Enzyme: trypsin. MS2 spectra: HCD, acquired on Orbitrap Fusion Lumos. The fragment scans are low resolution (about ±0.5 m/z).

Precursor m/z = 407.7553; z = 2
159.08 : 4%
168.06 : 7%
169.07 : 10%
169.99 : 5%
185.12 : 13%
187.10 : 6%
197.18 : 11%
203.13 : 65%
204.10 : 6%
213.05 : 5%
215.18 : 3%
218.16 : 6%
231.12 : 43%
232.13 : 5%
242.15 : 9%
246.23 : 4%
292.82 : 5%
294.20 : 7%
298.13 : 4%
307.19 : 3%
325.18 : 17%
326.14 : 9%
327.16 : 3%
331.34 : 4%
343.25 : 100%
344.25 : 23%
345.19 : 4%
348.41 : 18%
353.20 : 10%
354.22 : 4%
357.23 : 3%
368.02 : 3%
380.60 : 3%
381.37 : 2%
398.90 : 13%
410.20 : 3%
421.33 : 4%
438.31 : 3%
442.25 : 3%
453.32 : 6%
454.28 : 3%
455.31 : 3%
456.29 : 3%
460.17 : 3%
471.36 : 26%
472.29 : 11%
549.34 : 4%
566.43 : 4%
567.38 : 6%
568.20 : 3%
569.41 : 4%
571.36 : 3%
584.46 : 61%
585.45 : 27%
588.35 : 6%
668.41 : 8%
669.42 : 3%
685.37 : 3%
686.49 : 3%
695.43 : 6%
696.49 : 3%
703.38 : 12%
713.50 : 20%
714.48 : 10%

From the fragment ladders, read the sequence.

With a charge of 2+, the precursor at m/z 407.7553 amounts to 813.496 Da as a neutral molecule.

y ions read from the C-terminal end; the starting point is water plus a proton (19.018):
y2 246.23: +227.21 = tentatively A + R, or K/Q + V, or L/I + N, order unknown
y3 343.25: +97.02 = P
y4 471.36: +128.11 = K/Q
y5 584.46: +113.10 = L/I
y6 713.50: +129.04 = E
From the final y ion to the full peptide (MH+): 101.00 = T

With a proton (1.007) as the starting point, the b ladder from the N-terminus reads:
b2 231.12: +230.11 = tentatively D + D, or E + T, or M + V, order unknown
b3 344.25: +113.13 = L/I
b5 569.41: +225.16 = tentatively K/Q + P, order unknown
b6 668.41: +99.00 = V
From the final b ion to the full peptide (MH+, water subtracted): 128.08 = K/Q

matched_peptide = TELKPVK; calculated_mass = 813.496 Da. The masses do not tell L from I or K from Q, so that choice is not read from the ladders.

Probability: 0.99
Ion assignments: 343.25 -> y3; 203.13 -> a2; 584.46 -> y5; 231.12 -> b2; 585.45 -> y5 isotope; 471.36 -> y4; 344.25 -> b3; 713.50 -> y6; 348.41 -> y6-H2O++; 325.18 -> y3-H2O; 398.90 -> p-H2O++; 714.48 -> y6 isotope; 668.41 -> b6; 695.43 -> y6-H2O; 567.38 -> y5-NH3; 213.05 -> b2-H2O; 246.23 -> y2; 569.41 -> b5; 669.42 -> b6 isotope